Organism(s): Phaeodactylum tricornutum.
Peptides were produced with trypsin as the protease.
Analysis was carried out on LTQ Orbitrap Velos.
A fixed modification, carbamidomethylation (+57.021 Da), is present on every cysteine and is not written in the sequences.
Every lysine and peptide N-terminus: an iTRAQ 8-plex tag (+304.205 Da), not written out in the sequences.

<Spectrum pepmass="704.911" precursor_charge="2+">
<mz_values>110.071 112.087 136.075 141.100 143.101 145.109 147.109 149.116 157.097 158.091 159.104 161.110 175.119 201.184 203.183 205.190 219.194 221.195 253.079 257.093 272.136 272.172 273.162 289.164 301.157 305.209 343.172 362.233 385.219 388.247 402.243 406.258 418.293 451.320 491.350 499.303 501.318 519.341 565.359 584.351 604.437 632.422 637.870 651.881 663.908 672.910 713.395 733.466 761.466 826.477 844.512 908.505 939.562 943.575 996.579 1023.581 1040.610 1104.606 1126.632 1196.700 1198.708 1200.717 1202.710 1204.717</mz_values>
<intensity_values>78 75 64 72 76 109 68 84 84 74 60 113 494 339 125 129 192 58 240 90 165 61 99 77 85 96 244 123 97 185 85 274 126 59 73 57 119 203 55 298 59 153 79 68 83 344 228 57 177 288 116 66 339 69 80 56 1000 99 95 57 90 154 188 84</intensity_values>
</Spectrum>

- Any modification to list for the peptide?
  Yes. Modification list: oxidation on M5.

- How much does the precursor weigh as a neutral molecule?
  1407.807 Da. Working: subtract the proton mass 1.00728 from the m/z, then multiply by 2.

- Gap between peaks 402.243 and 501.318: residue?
  Measured gap 99.075 versus residue mass 99.068: a match to valine (V).

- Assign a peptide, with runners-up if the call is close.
  TLLEM(ox)VLNR (firm)

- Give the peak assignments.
  112.087 imm. R-NH3; 158.091 y1-NH3; 175.119 y1; 272.136 y2-NH3; 289.164 y2; 305.209 intact tag; 385.219 y3-NH3; 402.243 y3; 406.258 b1; 491.350 a2; 501.318 y4; 519.341 b2; 584.351 y5-CH4SO; 604.437 a3; 632.422 b3; 672.910 precursor-CH4SO²⁺; 713.395 y6-CH4SO; 761.466 b4; 826.477 y7-CH4SO; 908.505 b5; 939.562 y8-CH4SO; 943.575 b6-CH4SO